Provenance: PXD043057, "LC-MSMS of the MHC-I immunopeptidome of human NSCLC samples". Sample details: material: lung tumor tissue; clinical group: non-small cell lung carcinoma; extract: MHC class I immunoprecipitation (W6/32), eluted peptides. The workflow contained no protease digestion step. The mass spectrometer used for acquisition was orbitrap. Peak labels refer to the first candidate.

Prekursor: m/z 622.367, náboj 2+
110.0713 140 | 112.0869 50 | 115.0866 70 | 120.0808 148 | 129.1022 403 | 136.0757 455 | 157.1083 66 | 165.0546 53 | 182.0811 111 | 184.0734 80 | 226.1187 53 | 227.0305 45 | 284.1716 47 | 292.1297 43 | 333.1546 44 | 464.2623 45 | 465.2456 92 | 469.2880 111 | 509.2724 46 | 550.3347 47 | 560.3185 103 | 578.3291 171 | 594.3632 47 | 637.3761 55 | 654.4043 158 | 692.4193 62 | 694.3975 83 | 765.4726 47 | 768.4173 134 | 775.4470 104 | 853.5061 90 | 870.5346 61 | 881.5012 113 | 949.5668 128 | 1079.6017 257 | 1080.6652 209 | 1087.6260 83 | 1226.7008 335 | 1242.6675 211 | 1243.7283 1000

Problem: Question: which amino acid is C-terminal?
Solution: Tyrosine (Y).

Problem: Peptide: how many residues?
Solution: Its length is 10 residues.

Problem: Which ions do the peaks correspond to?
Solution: 182.0811 (y1 +Y), 550.3347 (y4 +VRL), 775.4470 (y6 +PQ), 1087.6260 (y9 +QAL), 469.2880 (b4), 694.3975 (b6 +PQ), 949.5668 (b8 +VR), 1243.7283 (precursor), 112.0869 (imm. R-NH3), 136.0757 (imm. Y)

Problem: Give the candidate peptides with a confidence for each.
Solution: RQALPQVRLY - 99%

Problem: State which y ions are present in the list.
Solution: y1, y4, y6 and y9.

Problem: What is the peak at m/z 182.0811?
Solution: The ion observed at m/z 182.0811 is y1. It represents the last residue (Y), charge 1+.

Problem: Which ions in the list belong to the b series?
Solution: b4, b6 and b8.